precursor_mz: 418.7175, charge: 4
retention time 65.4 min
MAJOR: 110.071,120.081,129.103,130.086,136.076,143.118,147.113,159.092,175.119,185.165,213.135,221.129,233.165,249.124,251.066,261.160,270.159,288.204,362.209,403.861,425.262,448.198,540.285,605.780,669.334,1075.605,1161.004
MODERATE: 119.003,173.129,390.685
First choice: TFLVWINEEDHLR
Posterior probability: 0.99
Could also be: none
Chemical formula: C77H114N20O22 | Calculated monoisotopic mass: 1670.8417 Da | Intensity explained: 63% | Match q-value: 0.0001 | Source protein: Creatine kinase B-type (Ckb, Q04447) | Position in protein: 224-236 | Residues whose order the peaks leave open: T1-F2, V4-E8
Peak labels: imm F 120.081; a2 221.129; b2 249.124; y1 175.119; imm H 110.071; y3 425.262; imm W 159.092; y2 288.204; y3^2 213.135; FL internal 261.160; FL-CO internal 233.165; b3 362.209; y7-NH3^2 448.198; y4 540.285; y5 669.334; y6-H2O^2 390.685

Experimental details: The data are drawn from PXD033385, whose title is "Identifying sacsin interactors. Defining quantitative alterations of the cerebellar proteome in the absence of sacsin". The study's record names Homo sapiens and Mus musculus. Conditions of this sample: strain: C57BL/6; material: cerebellum; genotype: wild type; extract: whole tissue lysate (8 M urea); method: Orbitrap Exploris 480. Digested with trypsin. Fragmentation by HCD.